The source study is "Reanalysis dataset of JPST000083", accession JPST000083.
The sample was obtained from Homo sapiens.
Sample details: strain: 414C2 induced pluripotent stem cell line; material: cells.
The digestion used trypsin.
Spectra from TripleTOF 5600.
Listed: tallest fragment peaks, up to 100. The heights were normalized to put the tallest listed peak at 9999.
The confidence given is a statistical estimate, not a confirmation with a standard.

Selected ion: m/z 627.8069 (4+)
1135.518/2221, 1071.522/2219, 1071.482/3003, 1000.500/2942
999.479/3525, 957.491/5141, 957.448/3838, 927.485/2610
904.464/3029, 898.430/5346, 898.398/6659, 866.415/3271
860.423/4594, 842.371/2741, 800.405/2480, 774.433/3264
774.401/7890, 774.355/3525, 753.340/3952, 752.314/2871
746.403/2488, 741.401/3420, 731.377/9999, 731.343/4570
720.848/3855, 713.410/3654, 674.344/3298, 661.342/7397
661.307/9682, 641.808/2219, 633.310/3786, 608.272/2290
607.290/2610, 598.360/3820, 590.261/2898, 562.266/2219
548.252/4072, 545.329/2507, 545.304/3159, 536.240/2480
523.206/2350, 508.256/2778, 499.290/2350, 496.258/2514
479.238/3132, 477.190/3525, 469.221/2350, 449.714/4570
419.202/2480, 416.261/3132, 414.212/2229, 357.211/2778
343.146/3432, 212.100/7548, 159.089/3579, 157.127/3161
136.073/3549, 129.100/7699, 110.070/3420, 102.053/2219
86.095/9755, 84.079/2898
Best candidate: KIDAAQNWLADPNGGPEGEEQIR (confidence 0.99)
PTMs: none | Calculated mass: 2507.2041 Da | Precursor mass error: -2.2 ppm | Share of listed intensity explained: 24% | Order taken from the database: K1-D3, Q6-N7, L9-D11, P12-N13, Q21-R23
Peak assignments: 86.095 Imm-L/I | 357.211 b3 | 416.261 y3 | 479.238 y8^2 | 499.290 b5 | 545.304 y4 | 641.808 y12^2 | 674.344 y5 | 731.377 y6 | 741.401 b7 | 860.423 y7 | 927.485 b8 | 957.448 y8 | 1071.522 y10